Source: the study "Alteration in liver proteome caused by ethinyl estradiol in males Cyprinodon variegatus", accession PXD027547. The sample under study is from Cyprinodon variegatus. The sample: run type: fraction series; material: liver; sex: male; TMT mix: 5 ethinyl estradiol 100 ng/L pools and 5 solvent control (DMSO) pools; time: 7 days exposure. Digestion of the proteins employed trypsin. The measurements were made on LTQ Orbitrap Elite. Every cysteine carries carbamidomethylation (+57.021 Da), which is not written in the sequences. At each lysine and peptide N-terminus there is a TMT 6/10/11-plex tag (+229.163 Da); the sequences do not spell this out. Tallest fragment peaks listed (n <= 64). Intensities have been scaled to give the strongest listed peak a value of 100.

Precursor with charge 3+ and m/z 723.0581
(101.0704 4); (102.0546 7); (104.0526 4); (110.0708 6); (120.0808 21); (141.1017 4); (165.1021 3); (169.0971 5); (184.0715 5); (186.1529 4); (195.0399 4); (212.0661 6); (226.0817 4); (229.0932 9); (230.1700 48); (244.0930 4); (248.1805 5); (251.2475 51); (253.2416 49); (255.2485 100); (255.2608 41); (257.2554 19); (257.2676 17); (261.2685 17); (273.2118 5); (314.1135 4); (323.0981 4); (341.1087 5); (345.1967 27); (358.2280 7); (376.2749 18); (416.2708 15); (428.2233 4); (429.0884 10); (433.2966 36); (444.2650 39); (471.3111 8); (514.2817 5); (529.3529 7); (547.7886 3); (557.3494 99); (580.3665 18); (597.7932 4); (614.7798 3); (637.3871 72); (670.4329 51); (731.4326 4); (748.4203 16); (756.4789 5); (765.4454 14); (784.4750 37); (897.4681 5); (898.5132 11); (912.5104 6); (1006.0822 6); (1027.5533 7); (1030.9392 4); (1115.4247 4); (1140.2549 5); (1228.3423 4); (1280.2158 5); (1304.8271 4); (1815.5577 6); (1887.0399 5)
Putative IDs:
#1 DVLLNNENNFQGFGK (prob. 99%)
Modified residues: only the fixed ones
Chemical formula: C91[13C]8H153N23[15N]2O29
Precursor error: +2.3 ppm
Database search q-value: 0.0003
Measured neutral mass: 2166.152 Da
Matched peaks:
(101.0704 4) immonium Q; (102.0546 7) immonium E; (104.0526 4) ?; (110.0708 6) ?; (120.0808 21) immonium F; (141.1017 4) ?; (165.1021 3) ?; (169.0971 5) ?; (184.0715 5) ?; (186.1529 4) ?; (195.0399 4) ?; (212.0661 6) ?; (226.0817 4) int NE-H2O; (229.0932 9) int NN; (230.1700 48) tag ion; (244.0930 4) int NE; (248.1805 5) ?; (251.2475 51) ?; (253.2416 49) ?; (255.2485 100) ?; (255.2608 41) ?; (257.2554 19) ?; (257.2676 17) ?; (261.2685 17) ?; (273.2118 5) ?; (314.1135 4) ?; (323.0981 4) ?; (341.1087 5) ?; (345.1967 27) b1; (358.2280 7) ?; (376.2749 18) y1; (416.2708 15) a2; (428.2233 4) ?; (429.0884 10) ?; (433.2966 36) y2; (444.2650 39) b2; (471.3111 8) ?; (514.2817 5) ?; (529.3529 7) a3; (547.7886 3) ?; (557.3494 99) b3; (580.3665 18) y3; (597.7932 4) ?; (614.7798 3) ?; (637.3871 72) y4; (670.4329 51) b4; (731.4326 4) ?; (748.4203 16) y5-NH3; (756.4789 5) a5; (765.4454 14) y5; (784.4750 37) b5; (897.4681 5) ?; (898.5132 11) b6; (912.5104 6) y6; (1006.0822 6) ?; (1027.5533 7) b7; (1030.9392 4) ?; (1115.4247 4) ?; (1140.2549 5) ?; (1228.3423 4) ?; (1280.2158 5) ?; (1304.8271 4) ?; (1815.5577 6) ?; (1887.0399 5) ?